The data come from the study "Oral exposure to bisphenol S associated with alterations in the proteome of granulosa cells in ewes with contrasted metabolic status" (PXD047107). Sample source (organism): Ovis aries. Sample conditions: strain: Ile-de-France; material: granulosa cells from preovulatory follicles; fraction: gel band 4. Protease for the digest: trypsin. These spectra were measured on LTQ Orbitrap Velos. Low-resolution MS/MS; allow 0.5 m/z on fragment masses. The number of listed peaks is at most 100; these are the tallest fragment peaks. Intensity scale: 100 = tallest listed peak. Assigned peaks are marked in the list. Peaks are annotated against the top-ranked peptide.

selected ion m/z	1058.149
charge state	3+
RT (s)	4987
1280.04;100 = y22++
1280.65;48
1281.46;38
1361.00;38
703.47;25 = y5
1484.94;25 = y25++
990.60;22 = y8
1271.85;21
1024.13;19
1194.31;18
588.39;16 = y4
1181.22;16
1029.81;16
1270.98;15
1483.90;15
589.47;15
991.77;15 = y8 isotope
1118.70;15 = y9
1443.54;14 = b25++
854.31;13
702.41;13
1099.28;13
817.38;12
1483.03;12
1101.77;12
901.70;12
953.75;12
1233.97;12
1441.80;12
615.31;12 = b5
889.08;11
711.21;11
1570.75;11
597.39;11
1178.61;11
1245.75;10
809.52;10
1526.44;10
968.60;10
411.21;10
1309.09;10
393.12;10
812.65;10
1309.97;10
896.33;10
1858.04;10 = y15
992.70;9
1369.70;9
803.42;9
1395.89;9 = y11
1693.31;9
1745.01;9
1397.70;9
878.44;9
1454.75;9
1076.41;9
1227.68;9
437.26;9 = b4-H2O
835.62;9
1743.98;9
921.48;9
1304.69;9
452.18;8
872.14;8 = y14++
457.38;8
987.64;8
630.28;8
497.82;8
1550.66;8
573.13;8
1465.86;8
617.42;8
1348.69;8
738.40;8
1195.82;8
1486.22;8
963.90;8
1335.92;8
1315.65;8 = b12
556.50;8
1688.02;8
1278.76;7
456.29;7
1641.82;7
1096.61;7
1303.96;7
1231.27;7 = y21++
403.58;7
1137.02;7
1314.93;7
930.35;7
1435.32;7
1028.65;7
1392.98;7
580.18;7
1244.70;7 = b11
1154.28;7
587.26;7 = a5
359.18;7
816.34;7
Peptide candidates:
  FGSYC(+57.02)PTTC(+57.02)GIADFLSNYQTSVDK(+57.02)DLR (prob. 70%)
  FGSYC(+57.02)PTTC(+57.02)GIADFLSNYQTSVDKD(+57.02)LR (prob. 15%)
Observed mass: 3171.425 Da